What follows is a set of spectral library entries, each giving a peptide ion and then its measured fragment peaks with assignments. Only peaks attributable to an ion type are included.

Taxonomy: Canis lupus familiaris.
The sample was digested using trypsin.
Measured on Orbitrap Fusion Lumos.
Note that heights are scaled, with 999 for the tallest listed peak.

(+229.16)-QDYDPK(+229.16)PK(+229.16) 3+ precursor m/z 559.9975
| 136.075 | 15 | "imm. Y"
| 230.170 | 244 | "cleaved tag"
| 330.234 | 31 | "a1"
| 358.229 | 50 | "b1"
| 376.276 | 53 | "y1"
| 415.797 | 22 | "y3++"
| 455.317 | 69 | "y2-H2O"
| 473.256 | 146 | "b2"
| 473.329 | 271 | "y2"
| 603.329 | 21 | "b6++"
| 608.329 | 16 | "a3"
| 636.319 | 32 | "b3"
| 751.346 | 541 | "b4"
| 927.640 | 999 | "y4"
| 1320.749 | 29 | "y7"
Probability: 0.99

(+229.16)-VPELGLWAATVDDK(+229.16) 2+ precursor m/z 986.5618
| 227.102 | 173 | "int(PE)"
| 230.170 | 999 | "cleaved tag"
| 301.244 | 649 | "a1"
| 329.238 | 625 | "b1"
| 376.276 | 473 | "y1"
| 491.304 | 336 | "y2"
| 555.334 | 160 | "b3"
| 606.331 | 127 | "y3"
| 705.399 | 111 | "y4"
| 725.445 | 120 | "b5"
| 806.441 | 85 | "y5"
| 838.521 | 131 | "b6"
| 877.483 | 214 | "y6"
| 948.527 | 217 | "y7"
| 1134.594 | 186 | "y8"
| 1304.706 | 89 | "y10"
| 1643.889 | 232 | "y13"
Probability: 0.99